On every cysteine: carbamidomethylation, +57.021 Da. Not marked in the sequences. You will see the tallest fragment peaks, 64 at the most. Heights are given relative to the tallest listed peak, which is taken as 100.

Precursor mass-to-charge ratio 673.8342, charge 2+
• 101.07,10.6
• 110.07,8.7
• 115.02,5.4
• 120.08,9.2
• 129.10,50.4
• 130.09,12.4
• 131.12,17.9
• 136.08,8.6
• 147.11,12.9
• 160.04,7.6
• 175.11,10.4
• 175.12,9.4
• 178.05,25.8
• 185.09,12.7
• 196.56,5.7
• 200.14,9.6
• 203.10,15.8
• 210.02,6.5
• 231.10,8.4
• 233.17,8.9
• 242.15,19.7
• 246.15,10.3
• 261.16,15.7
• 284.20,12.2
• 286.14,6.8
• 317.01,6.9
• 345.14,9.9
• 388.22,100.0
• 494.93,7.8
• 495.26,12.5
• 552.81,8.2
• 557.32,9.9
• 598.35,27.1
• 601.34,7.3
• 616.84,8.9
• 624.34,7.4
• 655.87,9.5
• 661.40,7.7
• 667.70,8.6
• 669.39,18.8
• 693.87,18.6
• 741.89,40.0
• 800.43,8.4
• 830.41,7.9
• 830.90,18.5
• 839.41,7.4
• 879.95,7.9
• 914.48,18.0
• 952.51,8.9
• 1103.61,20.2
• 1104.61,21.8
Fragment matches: 129.10 y1-H2O+, 130.09 y1-NH3+, 147.11 y1+, 175.11 a2+, 185.09 b2-H2O+, 203.10 b2+, 286.14 b3-H2O+, 345.14 internal TEN, 388.22 y4+, 598.35 y6+, 669.39 y7+, 800.43 y8+, 914.48 y9+
Proposed peptide: TTTENMAPIPGSK
Posterior probability: 99%
Molecular formula: C56H95N15O21S; Monoisotopic mass: 1345.6548 Da; Bonds covered: 7 of 12; From protein: Centrosome-associated protein 350 (CEP350, Q5VT06); Position in protein: 1306-1318; Precursor neutral mass: 1345.654 Da

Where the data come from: The study's record names Homo sapiens and Mus musculus. The enzyme used for digestion was trypsin. Data acquired on Q Exactive.